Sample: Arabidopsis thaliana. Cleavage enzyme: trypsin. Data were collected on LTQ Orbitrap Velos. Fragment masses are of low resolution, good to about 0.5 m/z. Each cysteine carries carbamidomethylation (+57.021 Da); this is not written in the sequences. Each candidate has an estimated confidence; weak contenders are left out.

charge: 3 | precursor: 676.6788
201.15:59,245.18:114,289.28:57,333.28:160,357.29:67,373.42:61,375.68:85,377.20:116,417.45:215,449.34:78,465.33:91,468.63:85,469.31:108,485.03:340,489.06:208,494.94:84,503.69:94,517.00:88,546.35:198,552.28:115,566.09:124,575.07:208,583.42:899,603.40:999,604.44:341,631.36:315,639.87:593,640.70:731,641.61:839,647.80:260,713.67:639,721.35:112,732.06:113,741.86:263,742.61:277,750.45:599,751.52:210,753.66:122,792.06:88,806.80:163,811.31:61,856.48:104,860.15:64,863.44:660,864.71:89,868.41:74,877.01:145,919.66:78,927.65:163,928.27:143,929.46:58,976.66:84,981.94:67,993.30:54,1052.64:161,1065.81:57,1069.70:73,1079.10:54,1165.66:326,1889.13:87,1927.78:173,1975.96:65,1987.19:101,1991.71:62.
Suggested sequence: DEQILHNAMILFGEIER [confident]
Molecular formula: C89H142N24O28S; Theoretical neutral mass: 2027.0146 Da; Explained intensity: 53%; Cleavages seen: 8 of 16; Residues the ladder does not order: D1-E2, Q3-M9, I15-E16
Labelled peaks:
y(3): 417.45
y(4): 546.35
y(5): 603.40
y(6): 750.45
y(6)^2+: 375.68
y(7): 863.44
y(8): 976.66
y(8)^2+: 489.06
b(2): 245.18
b(9): 1052.64
b(10): 1165.66
b(10)^2+: 583.42
b(11)^2+: 639.87
b(12)^2+: 713.67
b(13)^2+: 741.86
b(14)^2+: 806.80
b(16)^2+: 927.65
b(4)-NH3: 469.31
y(5) isotope: 604.44
y(6) isotope: 751.52